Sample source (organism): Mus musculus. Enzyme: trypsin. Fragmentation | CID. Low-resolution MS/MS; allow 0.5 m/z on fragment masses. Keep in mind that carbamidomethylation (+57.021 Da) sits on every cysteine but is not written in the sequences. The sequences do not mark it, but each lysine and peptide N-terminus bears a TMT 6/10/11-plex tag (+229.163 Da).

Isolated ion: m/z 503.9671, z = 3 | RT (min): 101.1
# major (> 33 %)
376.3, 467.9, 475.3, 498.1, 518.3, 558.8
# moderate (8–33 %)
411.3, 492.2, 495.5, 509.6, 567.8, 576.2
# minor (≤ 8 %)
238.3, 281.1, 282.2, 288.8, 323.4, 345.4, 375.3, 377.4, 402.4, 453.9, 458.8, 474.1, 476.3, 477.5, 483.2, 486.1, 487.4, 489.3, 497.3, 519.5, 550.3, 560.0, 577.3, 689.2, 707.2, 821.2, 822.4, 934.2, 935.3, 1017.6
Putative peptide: LGCFNLTVK, probability 99%
Monoisotopic mass: 1508.8791 Da | Error: +0.3 ppm | Intensity explained: 88% | Bonds covered: 5 of 8 | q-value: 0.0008 | Protein's organism: Mus musculus | Observed mass: 1508.879 Da | Order not shown by the fragments: L1-F4
Identified fragments: 288.8 is y3 2+, 376.3 is y1, 377.4 is y1 isotope, 411.3 is b5 2+, 467.9 is b6 2+, 475.3 is y2, 476.3 is y2 isotope, 498.1 is precursor-H2O 3+, 509.6 is b7-H2O 2+ or b7-NH3 2+, 518.3 is b7 2+, 558.8 is b8-H2O 2+, 567.8 is b8 2+, 576.2 is y3, 577.3 is y3 isotope, 707.2 is b4, 821.2 is b5, 822.4 is b5 isotope, 934.2 is b6, 935.3 is b6 isotope